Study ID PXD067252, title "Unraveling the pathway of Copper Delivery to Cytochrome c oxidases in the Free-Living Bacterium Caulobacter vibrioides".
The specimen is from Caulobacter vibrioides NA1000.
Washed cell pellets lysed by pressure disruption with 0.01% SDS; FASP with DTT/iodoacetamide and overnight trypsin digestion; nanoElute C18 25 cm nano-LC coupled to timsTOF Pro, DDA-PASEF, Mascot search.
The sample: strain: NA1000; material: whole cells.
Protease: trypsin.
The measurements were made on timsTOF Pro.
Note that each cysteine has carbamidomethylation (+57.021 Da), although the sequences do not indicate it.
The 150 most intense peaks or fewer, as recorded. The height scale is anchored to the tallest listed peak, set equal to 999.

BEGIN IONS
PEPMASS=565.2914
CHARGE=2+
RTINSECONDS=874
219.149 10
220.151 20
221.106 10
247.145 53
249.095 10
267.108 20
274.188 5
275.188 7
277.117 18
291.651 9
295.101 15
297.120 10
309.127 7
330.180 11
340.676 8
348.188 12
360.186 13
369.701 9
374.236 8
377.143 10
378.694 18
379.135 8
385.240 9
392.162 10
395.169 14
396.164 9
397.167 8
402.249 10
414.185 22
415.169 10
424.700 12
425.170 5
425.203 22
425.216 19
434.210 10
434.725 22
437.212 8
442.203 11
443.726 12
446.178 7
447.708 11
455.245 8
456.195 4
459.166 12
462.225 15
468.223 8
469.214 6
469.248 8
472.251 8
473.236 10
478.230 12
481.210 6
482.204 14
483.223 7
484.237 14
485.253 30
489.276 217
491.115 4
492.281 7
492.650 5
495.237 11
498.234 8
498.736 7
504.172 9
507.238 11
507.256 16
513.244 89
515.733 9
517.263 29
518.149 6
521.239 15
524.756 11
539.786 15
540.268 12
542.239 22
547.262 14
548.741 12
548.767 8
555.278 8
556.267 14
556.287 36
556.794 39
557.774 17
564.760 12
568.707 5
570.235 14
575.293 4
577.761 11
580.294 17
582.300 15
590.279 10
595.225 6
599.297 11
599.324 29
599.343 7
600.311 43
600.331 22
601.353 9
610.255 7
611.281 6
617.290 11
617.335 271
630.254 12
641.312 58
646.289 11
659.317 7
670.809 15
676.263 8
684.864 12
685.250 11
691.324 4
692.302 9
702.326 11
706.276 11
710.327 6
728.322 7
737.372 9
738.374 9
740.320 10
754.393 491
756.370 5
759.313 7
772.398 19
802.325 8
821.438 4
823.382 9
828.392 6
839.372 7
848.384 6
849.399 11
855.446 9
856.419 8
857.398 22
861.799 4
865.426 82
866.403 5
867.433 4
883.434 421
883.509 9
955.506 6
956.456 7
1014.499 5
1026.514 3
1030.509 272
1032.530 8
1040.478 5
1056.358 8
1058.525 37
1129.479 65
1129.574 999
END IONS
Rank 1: VFEHQSQVR (almost certain)
Elemental formula: C49H76N16O15
Theoretical neutral mass: 1128.5676 Da
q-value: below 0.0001
From protein: GIY-YIG endonuclease domain protein (CCNA_00744, A0A0H3C5G0)
Location: 28-36
Protein's organism: Caulobacter vibrioides
Neutral mass: 1128.568 Da
Order not fixed by the main ion series: none
Peak labels: 219.149 a2 | 247.145 b2 | 267.108 internal EH | 274.188 y2 | 277.117 internal FE | 348.188 a3 | 395.169 internal EHQ | 402.249 y3 | 472.251 y4-NH3 | 478.230 b8^2 | 489.276 y4 | 495.237 b4-H2O | 507.238 y8-NH3^2 | 513.244 b4 | 556.287 precursor-H2O^2 | 599.324 y5-H2O | 600.311 y5-NH3 | 600.331 y5-H2O isotope | 617.335 y5 | 641.312 b5 | 710.327 b6-H2O | 737.372 y6-NH3 | 738.374 y6-NH3 isotope | 754.393 y6 | 839.372 b7-NH3 | 865.426 y7-H2O | 866.403 y7-NH3 | 883.434 y7 | 1030.509 y8 | 1129.574 precursor